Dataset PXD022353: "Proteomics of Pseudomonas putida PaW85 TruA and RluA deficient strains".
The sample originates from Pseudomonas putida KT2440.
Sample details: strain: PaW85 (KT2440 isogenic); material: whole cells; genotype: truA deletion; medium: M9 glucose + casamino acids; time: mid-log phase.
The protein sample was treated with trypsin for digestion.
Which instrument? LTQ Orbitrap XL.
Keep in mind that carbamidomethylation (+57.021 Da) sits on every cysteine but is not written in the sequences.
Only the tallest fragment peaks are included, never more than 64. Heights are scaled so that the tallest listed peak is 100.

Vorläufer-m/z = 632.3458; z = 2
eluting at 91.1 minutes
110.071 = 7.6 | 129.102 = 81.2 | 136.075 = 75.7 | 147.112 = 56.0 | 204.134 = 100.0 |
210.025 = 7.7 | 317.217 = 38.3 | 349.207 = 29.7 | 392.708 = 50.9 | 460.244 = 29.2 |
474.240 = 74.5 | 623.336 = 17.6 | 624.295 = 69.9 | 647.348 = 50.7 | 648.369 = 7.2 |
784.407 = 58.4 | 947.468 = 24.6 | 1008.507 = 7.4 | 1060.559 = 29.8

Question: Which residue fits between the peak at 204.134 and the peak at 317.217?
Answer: Gap 113.083: leucine or isoleucine (L/I), residue mass 113.084.

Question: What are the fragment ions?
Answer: 147.112 is y1 | 204.134 is y2 | 317.217 is y3 | 647.348 is b5 | 784.407 is b6 | 392.708 is b6^2+ | 947.468 is b7 | 474.240 is b7^2+ | 1060.559 is b8 | 129.102 is y1-18 | 623.336 is precursor-18^2+ | 110.071 is Imm-H | 136.075 is Imm-Y

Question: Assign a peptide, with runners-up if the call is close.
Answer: VYRIDHYLGK - 99%